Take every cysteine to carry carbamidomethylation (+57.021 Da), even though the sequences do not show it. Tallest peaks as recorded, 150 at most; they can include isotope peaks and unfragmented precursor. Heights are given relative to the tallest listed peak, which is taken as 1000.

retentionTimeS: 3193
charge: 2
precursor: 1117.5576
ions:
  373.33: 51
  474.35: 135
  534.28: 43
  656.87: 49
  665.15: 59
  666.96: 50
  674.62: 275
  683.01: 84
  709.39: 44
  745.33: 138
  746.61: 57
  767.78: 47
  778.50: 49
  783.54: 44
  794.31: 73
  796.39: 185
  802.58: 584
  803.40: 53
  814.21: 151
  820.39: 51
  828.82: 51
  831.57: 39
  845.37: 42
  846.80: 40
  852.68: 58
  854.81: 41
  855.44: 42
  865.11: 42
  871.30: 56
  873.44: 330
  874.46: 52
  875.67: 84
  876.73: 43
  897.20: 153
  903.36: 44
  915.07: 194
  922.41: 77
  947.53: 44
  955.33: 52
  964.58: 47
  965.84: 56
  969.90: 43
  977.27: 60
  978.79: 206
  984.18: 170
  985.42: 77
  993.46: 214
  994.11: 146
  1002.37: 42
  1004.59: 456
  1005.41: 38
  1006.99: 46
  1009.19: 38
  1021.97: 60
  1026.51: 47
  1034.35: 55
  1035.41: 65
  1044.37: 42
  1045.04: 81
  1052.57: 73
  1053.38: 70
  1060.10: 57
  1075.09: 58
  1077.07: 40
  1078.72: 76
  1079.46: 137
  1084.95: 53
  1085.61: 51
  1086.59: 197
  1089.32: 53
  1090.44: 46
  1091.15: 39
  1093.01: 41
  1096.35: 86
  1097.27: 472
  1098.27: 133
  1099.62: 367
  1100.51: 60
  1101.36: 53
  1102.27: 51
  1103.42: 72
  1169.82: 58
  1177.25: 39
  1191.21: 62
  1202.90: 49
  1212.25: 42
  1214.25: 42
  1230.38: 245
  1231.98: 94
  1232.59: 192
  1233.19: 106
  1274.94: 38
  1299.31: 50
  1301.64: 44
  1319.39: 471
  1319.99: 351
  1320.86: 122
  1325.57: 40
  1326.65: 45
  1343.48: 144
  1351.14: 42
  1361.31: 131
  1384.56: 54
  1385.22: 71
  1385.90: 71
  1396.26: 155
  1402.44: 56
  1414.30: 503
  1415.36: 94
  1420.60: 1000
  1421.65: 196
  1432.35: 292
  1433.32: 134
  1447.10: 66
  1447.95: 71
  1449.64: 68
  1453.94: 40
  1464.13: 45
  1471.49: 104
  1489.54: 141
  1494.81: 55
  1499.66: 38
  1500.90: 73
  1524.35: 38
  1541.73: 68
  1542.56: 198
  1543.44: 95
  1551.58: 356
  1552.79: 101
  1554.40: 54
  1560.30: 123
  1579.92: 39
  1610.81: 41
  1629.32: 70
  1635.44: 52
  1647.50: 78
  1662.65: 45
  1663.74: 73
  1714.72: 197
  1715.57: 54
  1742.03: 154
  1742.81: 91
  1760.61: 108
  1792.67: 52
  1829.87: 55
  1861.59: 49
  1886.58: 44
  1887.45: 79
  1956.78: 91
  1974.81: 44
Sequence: TFVGDYMTSIDMAGASITLLK
Estimated confidence: 99%
Lower-ranked matches: none in contention
Mods: none; Calculated monoisotopic mass: 2233.1010 Da; Matched intensity: 50%; Bond coverage: 16 of 20; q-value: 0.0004; Source protein: phosphoenolpyruvate--glycerone phosphotransferase (dhaK_1, A0A1F2PKU9); Protein's organism: Acetobacterium wieringae
Identified fragments: y(3)+ at 373.33, y(4)+ at 474.35, b(6)-H2O+ at 665.15, b(6)+ at 683.01, y(7)+ at 745.33, y(8)+ at 802.58, y(8)+ isotope at 803.40, b(7)+ at 814.21, y(9)-H2O+ at 855.44, y(9)+ at 873.44, y(9)+ isotope at 874.46, b(8)-H2O+ at 897.20, b(8)+ at 915.07, b(9)-H2O+ at 984.18, y(19)++ at 993.46, b(9)+ at 1002.37, y(10)+ at 1004.59, y(10)+ isotope at 1005.41, b(10)-H2O+ at 1097.27, b(10)-H2O+ isotope at 1098.27, b(11)+ at 1230.38, y(12)+ at 1232.59, y(13)-H2O+ at 1301.64, y(13)+ at 1319.39, b(12)-H2O+ at 1343.48, b(12)+ at 1361.31, y(14)+ at 1420.60, y(14)+ isotope at 1421.65, b(13)+ at 1432.35, b(13)+ isotope at 1433.32, b(14)-H2O+ at 1471.49, b(14)+ at 1489.54, b(15)-H2O+ at 1542.56, b(15)-H2O+ isotope at 1543.44, y(15)+ at 1551.58, b(15)+ at 1560.30, b(16)+ at 1647.50, y(16)+ at 1714.72, y(16)+ isotope at 1715.57, b(17)+ at 1760.61, y(17)+ at 1829.87, b(18)+ at 1861.59, b(19)-H2O+ at 1956.78, b(19)+ at 1974.81

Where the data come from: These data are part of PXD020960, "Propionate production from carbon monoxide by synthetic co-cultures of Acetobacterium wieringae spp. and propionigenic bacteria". The study covers Acetobacterium wieringae and Anaerotignum neopropionicum DSM 3847. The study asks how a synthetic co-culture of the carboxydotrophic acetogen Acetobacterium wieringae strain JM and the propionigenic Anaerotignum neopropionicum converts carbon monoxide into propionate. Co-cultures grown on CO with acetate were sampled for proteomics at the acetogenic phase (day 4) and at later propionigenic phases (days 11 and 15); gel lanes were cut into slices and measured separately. Sample details: strain: Acetobacterium wieringae strain JM + Anaerotignum neopropionicum DSM 3847; material: cell pellet; treatment: carbon monoxide with 20 mM acetate; medium: basal medium with 1 mM formate, 0.1 g/L yeast extract, 20 mM acetate, CO/N2/CO2 (50:30:20) headspace; time: day 4; extract: SDS lysate, in-gel trypsin digest; fraction: gel slice 2. The sample was digested using trypsin. Peptides were fragmented with CID and the spectra were recorded on LTQ Orbitrap. Fragment tolerance: 0.5 m/z.